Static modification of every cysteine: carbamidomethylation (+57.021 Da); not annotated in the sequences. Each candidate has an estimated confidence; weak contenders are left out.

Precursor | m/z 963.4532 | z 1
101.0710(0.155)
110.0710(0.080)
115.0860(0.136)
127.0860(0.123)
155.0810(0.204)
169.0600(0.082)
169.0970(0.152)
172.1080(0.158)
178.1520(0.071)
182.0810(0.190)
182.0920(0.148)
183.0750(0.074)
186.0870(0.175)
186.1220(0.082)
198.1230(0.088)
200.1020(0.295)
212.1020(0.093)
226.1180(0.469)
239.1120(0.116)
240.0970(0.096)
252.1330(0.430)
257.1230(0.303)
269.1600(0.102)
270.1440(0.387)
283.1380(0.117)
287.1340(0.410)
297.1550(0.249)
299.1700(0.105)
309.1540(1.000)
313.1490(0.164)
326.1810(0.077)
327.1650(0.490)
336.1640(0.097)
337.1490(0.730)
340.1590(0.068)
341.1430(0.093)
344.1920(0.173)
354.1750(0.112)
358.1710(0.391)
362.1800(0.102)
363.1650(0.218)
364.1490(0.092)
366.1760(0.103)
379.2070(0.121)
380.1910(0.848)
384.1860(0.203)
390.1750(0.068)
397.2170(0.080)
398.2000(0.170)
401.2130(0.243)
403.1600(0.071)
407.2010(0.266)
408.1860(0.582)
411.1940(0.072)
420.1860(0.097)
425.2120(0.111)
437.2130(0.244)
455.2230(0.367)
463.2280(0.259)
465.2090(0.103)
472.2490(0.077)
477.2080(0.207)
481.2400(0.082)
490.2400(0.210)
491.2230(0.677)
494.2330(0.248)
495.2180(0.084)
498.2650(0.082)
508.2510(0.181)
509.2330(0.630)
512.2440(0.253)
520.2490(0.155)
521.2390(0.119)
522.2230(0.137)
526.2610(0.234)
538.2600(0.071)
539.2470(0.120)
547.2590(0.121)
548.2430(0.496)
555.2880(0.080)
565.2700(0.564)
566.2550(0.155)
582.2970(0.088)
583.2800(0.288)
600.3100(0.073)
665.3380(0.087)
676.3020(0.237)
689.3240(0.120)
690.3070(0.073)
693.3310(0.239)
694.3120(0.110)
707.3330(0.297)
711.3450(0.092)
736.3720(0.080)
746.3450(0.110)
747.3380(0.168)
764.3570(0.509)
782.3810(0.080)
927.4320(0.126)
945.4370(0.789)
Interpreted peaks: 182.0810 is y1; 539.2470 is y5; 707.3330 is y7; 764.3570 is y8; 200.1020 is b2; 257.1230 is b3; 354.1750 is b4; 425.2120 is b5; 526.2610 is b6; 583.2800 is b7; 711.3450 is b8; 782.3810 is b9; 363.1650 is y3-H2O; 420.1860 is y4-H2O; 521.2390 is y5-H2O; 522.2230 is y5-NH3; 689.3240 is y7-H2O; 690.3070 is y7-NH3; 746.3450 is y8-H2O; 747.3380 is y8-NH3; 407.2010 is b5-H2O; 408.1860 is b5-NH3; 508.2510 is b6-H2O; 509.2330 is b6-NH3; 565.2700 is b7-H2O; 566.2550 is b7-NH3; 693.3310 is b8-H2O; 694.3120 is b8-NH3; 101.0710 is a1; 172.1080 is a2; 326.1810 is a4; 397.2170 is a5; 498.2650 is a6; 555.2880 is a7; 945.4370 is parent-H2O; 226.1180 is internal-AGP; 252.1330 is internal-PAT-H2O; 270.1440 is internal-PAT; 287.1340 is internal-TGQ; 297.1550 is internal-AGPA; 327.1650 is internal-GPAT; 358.1710 is internal-ATGQ; 455.2230 is internal-PATGQ
Candidates, best first:
* QAGPATGQAY (99%)
Precursor mass error: +0.2 ppm
Intensity explained: 51%
Bonds covered: 8 of 9
Order not shown by the fragments: Q1-A2

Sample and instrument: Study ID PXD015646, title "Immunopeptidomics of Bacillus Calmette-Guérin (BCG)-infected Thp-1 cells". Digestion enzyme: none used. Instrument used: Orbitrap Fusion Lumos.